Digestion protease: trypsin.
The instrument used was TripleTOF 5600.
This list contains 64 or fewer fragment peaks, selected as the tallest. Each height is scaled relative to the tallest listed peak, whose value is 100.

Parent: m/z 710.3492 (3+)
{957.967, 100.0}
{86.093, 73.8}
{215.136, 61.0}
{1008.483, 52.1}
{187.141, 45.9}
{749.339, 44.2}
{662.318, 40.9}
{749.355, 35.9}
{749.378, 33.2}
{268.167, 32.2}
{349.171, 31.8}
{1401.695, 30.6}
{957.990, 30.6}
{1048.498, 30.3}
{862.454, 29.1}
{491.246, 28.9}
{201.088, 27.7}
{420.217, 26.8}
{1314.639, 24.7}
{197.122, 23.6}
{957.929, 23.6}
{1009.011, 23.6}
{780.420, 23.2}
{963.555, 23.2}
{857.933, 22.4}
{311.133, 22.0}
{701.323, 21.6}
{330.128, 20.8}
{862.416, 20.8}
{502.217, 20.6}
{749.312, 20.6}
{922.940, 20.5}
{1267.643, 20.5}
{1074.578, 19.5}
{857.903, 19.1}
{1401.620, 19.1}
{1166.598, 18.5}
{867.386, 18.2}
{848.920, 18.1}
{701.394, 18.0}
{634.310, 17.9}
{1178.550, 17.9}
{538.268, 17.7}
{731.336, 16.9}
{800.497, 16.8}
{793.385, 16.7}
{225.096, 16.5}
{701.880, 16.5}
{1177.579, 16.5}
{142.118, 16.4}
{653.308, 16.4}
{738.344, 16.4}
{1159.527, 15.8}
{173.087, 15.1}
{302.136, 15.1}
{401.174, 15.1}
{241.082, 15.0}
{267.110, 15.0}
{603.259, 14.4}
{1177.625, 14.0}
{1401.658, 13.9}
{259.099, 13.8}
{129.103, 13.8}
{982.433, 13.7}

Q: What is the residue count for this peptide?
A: Residues: 20.

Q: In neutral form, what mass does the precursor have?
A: Computed: 2128.026 Da. Method: (m/z − 1.00728) × 3.

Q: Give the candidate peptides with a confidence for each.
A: ITAEEAISHEWISGNAASDK
Estimated probability: 99%
Lower-ranked matches: -

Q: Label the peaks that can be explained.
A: y3 +SDK (349.17) | y5 +AA (491.25) | y7 +GN (662.32) | y8 +S (749.34) | y9 +I (862.42) | y10 +W (1048.50) | y13 +SHE (1401.66) | y13 2+ (701.32) | y15 2+ +AI (793.39) | y16 2+ +E (857.90) | y18 2+ +AE (957.93) | y19 2+ +T (1008.48) | b2 +IT (215.14) | b11 2+ (634.31) | y1-H2O (129.10) | y8-H2O (731.34) | y11-H2O (1159.53) | y14-NH3 2+ (749.36) | b3-H2O (268.17) | a2 (187.14) | int. TAE (302.14) | int. AEE (330.13)

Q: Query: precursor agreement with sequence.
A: m/z calculated: 710.3430. Resulting error: +8.7 ppm.

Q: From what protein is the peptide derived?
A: CaM kinase-like vesicle-associated protein (CAMKV, Q8NCB2), residues 275 to 294.

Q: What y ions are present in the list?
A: y3, y5, y7, y8, y9, y10, y13, y15, y16, y18 and y19.

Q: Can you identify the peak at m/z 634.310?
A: It is b11 2+ at m/z 634.310: the first 11 residues (ITAEEAISHEW), charge 2+.